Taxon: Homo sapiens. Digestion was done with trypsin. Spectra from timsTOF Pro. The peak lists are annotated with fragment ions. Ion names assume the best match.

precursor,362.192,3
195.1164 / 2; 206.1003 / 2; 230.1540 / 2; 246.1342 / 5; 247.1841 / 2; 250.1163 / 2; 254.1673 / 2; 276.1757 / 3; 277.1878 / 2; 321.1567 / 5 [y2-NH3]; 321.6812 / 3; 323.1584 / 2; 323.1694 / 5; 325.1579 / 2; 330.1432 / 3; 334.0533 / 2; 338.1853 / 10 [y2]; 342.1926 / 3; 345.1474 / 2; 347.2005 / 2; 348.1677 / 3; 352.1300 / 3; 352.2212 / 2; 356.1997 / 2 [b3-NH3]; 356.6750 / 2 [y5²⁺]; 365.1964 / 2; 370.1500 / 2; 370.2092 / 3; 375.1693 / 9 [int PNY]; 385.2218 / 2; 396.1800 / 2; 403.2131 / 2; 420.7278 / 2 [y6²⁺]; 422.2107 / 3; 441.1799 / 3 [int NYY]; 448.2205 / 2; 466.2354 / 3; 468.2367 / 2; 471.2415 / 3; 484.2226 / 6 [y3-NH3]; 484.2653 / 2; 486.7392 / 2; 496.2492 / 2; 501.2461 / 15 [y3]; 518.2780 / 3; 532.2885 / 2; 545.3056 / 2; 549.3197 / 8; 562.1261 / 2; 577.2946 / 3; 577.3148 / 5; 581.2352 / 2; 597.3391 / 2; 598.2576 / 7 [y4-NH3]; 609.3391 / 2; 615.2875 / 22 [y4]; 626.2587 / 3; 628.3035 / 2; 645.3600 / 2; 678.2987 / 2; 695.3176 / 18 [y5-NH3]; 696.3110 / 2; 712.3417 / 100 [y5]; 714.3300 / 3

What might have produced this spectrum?
PFKPNYYR, confident, 99%

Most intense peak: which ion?
The peak at m/z 712.3417 is the ion y5, which here means the last 5 residues (PNYYR), charge 1+.

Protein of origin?
S-adenosylhomocysteine hydrolase-like protein 1 (AHCYL1, O43865), residues 522 to 529; the same sequence is also encoded elsewhere (other genes: 1).

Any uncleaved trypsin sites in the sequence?
No missed sites.

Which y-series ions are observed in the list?
y2, y3, y4, y5 and y6.